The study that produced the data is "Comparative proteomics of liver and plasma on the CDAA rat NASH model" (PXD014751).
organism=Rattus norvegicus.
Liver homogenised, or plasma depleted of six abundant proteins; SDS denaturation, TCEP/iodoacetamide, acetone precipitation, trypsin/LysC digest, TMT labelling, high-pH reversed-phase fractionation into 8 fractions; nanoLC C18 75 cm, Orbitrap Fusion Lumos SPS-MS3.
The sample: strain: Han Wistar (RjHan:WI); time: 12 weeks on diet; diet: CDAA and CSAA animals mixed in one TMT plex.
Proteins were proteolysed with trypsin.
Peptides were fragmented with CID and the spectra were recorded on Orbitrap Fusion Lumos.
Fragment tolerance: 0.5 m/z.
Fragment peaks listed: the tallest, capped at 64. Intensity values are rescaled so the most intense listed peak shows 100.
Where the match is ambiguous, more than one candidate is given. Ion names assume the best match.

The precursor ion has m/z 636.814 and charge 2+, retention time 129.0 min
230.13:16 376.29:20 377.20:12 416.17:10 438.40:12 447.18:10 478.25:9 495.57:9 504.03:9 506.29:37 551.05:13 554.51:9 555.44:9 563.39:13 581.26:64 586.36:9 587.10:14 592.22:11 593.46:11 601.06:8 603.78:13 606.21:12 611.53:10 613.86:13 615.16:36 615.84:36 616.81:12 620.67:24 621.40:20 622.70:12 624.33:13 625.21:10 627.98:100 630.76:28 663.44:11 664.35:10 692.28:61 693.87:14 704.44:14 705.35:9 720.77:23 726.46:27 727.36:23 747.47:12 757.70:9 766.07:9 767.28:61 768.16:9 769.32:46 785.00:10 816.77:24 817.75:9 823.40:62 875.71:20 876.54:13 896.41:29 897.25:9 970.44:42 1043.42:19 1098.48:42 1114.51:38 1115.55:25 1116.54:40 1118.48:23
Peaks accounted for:
y4: 581.26
y6: 767.28
y7: 896.41
b1: 377.20
b2: 506.29
b3: 563.39
b4: 692.28
b5: 823.40
b6: 970.44
b7: 1098.48
a2: 478.25
parent-H2O++: 627.98
y6 iso1: 768.16
y7 iso1: 897.25
Proposed sequence: [TMT6plex]-FEGEMFQR 0.99
Calculated monoisotopic mass: 1271.6171 Da; Share of listed intensity explained: 40%; Backbone bonds with an ion: 7 of 7; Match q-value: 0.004; From protein: Kynurenine/alpha-aminoadipate aminotransferase, mitochondrial (Aadat, Q64602); Species: Rattus norvegicus; Stretches of unproven order: none